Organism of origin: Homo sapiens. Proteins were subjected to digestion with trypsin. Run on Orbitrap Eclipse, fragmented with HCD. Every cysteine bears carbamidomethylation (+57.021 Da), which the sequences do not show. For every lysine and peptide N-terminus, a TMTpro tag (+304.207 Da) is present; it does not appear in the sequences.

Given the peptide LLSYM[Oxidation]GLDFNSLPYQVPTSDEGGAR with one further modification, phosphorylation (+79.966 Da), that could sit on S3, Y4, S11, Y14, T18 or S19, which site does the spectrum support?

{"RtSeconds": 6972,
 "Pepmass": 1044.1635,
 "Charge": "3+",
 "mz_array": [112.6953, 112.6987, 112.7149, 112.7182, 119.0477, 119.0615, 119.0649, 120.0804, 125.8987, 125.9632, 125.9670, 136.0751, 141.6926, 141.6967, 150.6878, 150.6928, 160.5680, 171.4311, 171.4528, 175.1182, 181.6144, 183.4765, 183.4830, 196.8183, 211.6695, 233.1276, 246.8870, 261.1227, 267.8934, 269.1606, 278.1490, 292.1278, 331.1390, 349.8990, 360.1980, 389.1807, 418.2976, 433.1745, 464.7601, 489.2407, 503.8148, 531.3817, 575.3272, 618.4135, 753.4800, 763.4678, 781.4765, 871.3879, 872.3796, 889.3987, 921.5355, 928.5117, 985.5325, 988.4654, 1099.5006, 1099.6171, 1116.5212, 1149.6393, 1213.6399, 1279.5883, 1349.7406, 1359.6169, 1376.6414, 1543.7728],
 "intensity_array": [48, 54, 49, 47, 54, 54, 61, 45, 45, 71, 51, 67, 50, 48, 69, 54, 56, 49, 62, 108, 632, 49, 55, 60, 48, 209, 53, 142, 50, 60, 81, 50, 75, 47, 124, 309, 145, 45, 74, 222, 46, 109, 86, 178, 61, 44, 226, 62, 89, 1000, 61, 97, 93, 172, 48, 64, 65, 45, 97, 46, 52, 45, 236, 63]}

The position is S11, as in LLSYM[Oxidation]GLDFNS[Phospho]LPYQVPTSDEGGAR. Supporting ion data: y12 at 1279.5883 and y13 at 1376.6414. Fit: S11, not Y14. The modification must be on S11, not on Y4, to fit b4 at 781.4765, b5 at 928.5117 and b8 at 1213.6399. Compatible with y9 at 889.3987, y10 at 988.4654 and y13 at 1376.6414: S11. Not compatible: T18.

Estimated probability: 0.99
Fragment matches:
120.0804 → imm F
136.0751 → imm Y
175.1182 → y1
233.1276 → PY-CO internal
261.1227 → PY internal
292.1278 → YQ internal
360.1980 → y4
389.1807 → PYQ internal
418.2976 → b1
433.1745 → M[Oxidation]GLD internal
489.2407 → y5
531.3817 → b2
618.4135 → b3
753.4800 → a4
763.4678 → b4-H2O
781.4765 → b4
871.3879 → y9-H2O
872.3796 → y9-NH3
889.3987 → y9
921.5355 → b6-CH4SO
928.5117 → b5
985.5325 → b6
988.4654 → y10
1099.5006 → y11-NH3
1116.5212 → y11
1149.6393 → b8-CH4SO
1213.6399 → b8
1279.5883 → y12
1359.6169 → y13-NH3
1376.6414 → y13
1543.7728 → b11-H3PO4